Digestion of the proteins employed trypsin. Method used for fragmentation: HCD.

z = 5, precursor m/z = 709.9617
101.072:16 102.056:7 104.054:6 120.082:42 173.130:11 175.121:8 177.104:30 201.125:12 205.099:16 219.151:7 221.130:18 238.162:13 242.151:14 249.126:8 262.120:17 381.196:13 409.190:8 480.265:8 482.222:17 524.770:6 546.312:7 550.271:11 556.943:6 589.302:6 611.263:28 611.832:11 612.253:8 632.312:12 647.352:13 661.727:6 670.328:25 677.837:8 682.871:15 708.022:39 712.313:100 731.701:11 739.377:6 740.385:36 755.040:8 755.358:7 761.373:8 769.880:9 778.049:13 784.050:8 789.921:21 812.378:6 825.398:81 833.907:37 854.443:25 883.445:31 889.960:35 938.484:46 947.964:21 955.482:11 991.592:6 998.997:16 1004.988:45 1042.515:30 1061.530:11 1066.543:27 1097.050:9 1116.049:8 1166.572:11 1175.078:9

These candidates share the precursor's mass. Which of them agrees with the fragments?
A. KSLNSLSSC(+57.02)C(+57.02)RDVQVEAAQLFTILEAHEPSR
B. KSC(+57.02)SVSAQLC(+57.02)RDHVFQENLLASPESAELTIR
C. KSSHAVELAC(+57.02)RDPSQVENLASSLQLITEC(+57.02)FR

C - KSSHAVELAC(+57.02)RDPSQVENLASSLQLITEC(+57.02)FR. The counts of b and y ions that match are 3 for A, 1 for B and 21 for C.

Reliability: secure
Fragment assignments: 175.121 (y1), 482.222 (y3), 611.263 (y4), 712.313 (y5), 825.398 (y6), 938.484 (y7), 1066.543 (y8), 739.377 (b7), 677.837 (b12(2+)), 769.880 (b14(2+)), 833.907 (b15(2+)), 883.445 (b16(2+)), 589.302 (b16(3+)), 947.964 (b17(2+)), 632.312 (b17(3+)), 1004.988 (b18(2+)), 670.328 (b18(3+)), 1061.530 (b19(2+)), 708.022 (b19(3+)), 1097.050 (b20(2+)), 731.701 (b20(3+)), 524.770 (y8-H2O(2+)), 761.373 (b14-NH3(2+)), 1175.078 (b22-H2O(2+)), 173.130 (internal-SL-CO), 201.125 (internal-SL), 242.151 (internal-LQ), 101.072 (imm Q), 102.056 (imm E), 120.082 (imm F)